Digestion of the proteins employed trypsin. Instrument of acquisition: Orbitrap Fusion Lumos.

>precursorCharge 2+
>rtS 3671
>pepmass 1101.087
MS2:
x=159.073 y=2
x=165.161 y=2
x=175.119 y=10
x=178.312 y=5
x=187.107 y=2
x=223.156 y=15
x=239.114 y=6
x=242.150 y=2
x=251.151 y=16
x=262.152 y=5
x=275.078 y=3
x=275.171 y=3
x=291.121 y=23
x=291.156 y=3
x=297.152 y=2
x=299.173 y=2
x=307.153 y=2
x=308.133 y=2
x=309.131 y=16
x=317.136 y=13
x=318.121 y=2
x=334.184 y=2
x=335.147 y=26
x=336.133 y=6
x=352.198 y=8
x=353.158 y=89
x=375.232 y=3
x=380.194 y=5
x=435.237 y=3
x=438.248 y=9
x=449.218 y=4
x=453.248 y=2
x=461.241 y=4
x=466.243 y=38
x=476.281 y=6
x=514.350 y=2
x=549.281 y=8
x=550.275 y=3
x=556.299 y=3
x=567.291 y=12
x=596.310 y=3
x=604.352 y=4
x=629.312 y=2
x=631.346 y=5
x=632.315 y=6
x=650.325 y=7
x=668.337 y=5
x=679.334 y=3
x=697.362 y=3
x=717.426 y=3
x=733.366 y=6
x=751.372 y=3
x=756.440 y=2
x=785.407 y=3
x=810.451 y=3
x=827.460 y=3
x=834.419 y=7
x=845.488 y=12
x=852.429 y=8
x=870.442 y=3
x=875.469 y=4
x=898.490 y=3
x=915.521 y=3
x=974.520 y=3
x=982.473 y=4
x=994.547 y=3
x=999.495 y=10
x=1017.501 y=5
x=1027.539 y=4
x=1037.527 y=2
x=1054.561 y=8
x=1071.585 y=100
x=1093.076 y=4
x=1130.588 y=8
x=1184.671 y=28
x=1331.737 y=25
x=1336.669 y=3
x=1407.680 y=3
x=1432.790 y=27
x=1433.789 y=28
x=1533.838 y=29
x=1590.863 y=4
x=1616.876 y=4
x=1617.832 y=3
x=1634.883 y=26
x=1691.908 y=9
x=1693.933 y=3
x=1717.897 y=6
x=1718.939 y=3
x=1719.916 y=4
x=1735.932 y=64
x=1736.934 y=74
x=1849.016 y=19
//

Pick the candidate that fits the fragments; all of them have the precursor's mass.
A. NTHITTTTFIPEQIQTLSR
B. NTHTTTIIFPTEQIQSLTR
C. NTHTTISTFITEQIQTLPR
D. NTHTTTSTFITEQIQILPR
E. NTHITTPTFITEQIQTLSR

Answer A: NTHITTTTFIPEQIQTLSR.

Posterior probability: 0.99
Identified fragments: 175.119 is y1, 223.156 is HI-CO internal, 239.114 is TH internal, 242.150 is QI internal, 251.151 is HI internal, 262.152 is y2, 335.147 is b3-H2O, 336.133 is b3-NH3, 352.198 is THI internal, 353.158 is b3, 375.232 is y3, 438.248 is a4, 449.218 is b4-NH3, 453.248 is THIT internal, 466.243 is b4, 476.281 is y4, 549.281 is b5-H2O, 567.291 is b5, 596.310 is PEQIQ internal, 604.352 is y5, 650.325 is b6-H2O, 668.337 is b6, 717.426 is y6, 751.372 is b7-H2O, 845.488 is y7, 852.429 is b8-H2O, 870.442 is b8, 974.520 is y8, 999.495 is b9-H2O, 1017.501 is b9, 1054.561 is y9-NH3, 1071.585 is y9, 1130.588 is b10, 1184.671 is y10, 1331.737 is y11, 1432.790 is y12, 1433.789 is y12 isotope, 1533.838 is y13, 1616.876 is y14-H2O, 1634.883 is y14, 1717.897 is y15-H2O, 1735.932 is y15, 1736.934 is y15 isotope, 1849.016 is y16